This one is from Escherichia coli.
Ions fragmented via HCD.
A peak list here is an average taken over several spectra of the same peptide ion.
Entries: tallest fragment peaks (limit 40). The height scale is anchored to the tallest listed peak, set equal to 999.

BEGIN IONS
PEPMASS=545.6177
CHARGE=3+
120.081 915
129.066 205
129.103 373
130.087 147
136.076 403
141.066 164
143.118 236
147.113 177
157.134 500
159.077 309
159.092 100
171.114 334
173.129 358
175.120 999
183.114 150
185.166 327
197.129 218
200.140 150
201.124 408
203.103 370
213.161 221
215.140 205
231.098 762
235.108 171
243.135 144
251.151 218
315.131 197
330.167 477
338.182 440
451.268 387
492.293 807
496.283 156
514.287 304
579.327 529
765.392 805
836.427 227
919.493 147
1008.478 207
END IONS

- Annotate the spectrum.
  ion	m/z
y1 +R	175.120
y2 +Y	338.182
y3 +L	451.268
y4 +Q	579.327
y6 +GE	765.392
y7 +A	836.427
y9 +GD	1008.478
b2 +TE	231.098
b3 +V	330.167
b5 +IA	514.287
b5-H2O	496.283
a2	203.103
int(AG)	129.066
int(LG-CO)	143.118
int(LG)	171.114
int(VI-CO)	185.166
int(VI)	213.161
int(GEQ)	315.131
imm Y	136.076

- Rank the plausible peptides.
  TEVIALGDAGEQLYR (confident, 99%)

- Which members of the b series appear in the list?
  b2, b3 and b5.

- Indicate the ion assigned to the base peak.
  Peak at m/z 175.120, assigned y1: the last residue (R), charge 1+.